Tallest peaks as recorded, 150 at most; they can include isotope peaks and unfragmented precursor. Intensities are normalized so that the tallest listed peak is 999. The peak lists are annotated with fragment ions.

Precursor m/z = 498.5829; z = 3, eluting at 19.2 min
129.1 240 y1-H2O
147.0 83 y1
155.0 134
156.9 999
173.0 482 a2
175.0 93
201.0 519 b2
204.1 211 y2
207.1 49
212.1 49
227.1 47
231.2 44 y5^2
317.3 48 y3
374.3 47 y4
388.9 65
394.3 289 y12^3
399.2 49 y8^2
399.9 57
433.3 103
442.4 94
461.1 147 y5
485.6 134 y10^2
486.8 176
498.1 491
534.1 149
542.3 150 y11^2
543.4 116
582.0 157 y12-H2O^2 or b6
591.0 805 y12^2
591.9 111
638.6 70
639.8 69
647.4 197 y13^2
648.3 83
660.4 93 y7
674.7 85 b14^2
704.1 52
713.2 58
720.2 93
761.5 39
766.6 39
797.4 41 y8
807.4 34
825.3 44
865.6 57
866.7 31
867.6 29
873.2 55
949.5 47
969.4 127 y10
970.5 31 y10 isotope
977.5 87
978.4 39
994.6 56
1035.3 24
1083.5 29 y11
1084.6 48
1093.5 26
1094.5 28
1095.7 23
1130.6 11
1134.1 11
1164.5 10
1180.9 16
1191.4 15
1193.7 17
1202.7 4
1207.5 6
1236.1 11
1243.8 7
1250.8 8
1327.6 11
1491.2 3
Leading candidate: AELPNGDHAQSGLGK
ID confidence: very high
Modified residues: none
Theoretical neutral mass: 1492.7270 Da
Mass error: -0.1 ppm
Intensity explained: 50%
Cleavages seen: 11 of 14
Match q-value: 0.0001
Protein match: Brefeldin A-inhibited guanine nucleotide-exchange protein 2 (Arfgef2, A2A5R2)
Residues: 248-262
Taxon: Mus musculus

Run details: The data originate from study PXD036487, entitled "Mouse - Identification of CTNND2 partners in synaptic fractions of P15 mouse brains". The sample derives from Mus musculus. Brain subcellular fractionation gave CHAPS-solubilised synaptic membranes; co-IP used anti-CTNND2 or IgG cross-linked to protein G magnetic beads; on-bead trypsin/LysC digestion; C18 StageTip desalting; LC-MS/MS on an Orbitrap Fusion. Experimental condition: strain: Swiss; material: brain synaptic membrane fraction; time: postnatal day 15. The peptides result from digestion with trypsin. The instrument in this experiment was Orbitrap Fusion; ions were fragmented by HCD. Fragment m/z values are accurate only to about 0.5.